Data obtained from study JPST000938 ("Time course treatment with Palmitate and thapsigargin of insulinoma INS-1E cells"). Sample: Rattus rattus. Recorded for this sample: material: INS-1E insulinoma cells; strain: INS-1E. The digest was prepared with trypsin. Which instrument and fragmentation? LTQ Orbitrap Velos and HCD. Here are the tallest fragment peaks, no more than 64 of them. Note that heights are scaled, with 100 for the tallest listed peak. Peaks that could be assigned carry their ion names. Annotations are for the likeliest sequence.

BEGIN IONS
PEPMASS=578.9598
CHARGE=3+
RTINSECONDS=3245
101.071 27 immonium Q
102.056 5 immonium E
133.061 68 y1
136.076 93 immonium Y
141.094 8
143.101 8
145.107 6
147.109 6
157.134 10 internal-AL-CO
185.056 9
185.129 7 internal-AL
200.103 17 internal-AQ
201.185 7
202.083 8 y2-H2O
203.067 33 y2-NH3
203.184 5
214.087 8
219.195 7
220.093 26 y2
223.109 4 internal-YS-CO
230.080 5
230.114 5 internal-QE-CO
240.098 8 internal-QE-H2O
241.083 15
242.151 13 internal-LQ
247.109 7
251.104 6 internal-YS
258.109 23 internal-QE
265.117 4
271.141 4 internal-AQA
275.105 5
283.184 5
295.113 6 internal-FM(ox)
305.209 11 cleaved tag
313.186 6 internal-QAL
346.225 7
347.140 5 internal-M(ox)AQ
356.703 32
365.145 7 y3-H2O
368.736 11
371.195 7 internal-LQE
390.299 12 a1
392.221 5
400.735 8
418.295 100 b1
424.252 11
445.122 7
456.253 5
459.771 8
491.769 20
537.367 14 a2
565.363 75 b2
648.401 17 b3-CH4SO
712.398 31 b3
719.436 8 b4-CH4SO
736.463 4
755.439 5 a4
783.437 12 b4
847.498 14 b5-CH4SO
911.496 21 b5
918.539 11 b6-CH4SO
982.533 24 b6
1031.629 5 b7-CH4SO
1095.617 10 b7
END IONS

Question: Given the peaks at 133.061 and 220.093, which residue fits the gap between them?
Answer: A difference of 87.032 is observed; it matches serine (S), residue mass 87.032.

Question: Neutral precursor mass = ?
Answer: 1733.858 Da. Working: subtract the proton mass 1.00728 from the m/z, then multiply by 3.

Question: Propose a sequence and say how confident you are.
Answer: (itraq8)-LFM(ox)AQALQEYSN
Est. probability: 0.99
Next best: none

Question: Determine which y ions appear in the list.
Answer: y1 and y2.

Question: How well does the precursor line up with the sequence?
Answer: -1.5 ppm, based on a calculated m/z of 578.9607.

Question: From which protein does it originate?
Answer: Eukaryotic translation initiation factor 3 subunit H (Eif3h, Q6P9U8, Rattus norvegicus), residues 341 to 352 (not unique: other genes encoding it, 1).